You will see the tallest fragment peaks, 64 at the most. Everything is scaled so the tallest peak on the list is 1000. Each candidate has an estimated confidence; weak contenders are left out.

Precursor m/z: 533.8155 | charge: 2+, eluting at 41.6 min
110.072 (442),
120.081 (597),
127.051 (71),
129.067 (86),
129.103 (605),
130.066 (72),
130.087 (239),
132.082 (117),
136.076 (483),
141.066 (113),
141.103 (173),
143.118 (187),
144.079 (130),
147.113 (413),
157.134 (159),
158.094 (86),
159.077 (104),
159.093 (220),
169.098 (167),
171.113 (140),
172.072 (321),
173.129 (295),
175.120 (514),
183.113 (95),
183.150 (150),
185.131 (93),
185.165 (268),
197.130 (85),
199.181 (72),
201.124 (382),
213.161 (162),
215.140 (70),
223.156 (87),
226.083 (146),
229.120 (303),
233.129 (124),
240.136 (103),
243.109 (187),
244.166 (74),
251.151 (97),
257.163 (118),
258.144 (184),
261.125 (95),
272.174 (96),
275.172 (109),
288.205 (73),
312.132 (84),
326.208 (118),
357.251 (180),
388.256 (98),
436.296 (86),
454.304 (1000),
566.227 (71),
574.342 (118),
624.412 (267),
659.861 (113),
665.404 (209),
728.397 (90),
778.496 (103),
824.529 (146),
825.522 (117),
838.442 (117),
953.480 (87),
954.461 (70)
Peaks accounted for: [(129.10, "y1-H2O"), (130.09, "y1-NH3"), (144.08, "a2"), (147.11, "y1"), (172.07, "b2"), (226.08, "b3-NH3"), (240.14, "int(SLG-H2O)"), (243.11, "b3"), (258.14, "int(SLG)"), (312.13, "b4-H2O"), (357.25, "y3"), (436.30, "y4-H2O"), (454.30, "y4"), (624.41, "y6"), (824.53, "y8")]
Putative peptide: NGASLGLPPLK
Match confidence: 99%
Alternative assignments: none
Modifications: none
Calculated monoisotopic mass: 1065.6182 Da
Matched intensity: 34%
Bond coverage: 6 of 10
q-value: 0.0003
Residues whose order the peaks leave open: N1-G2, S4-L5, G6-L7, P9-L10

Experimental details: Digestion was done with trypsin. Peptides were fragmented with HCD.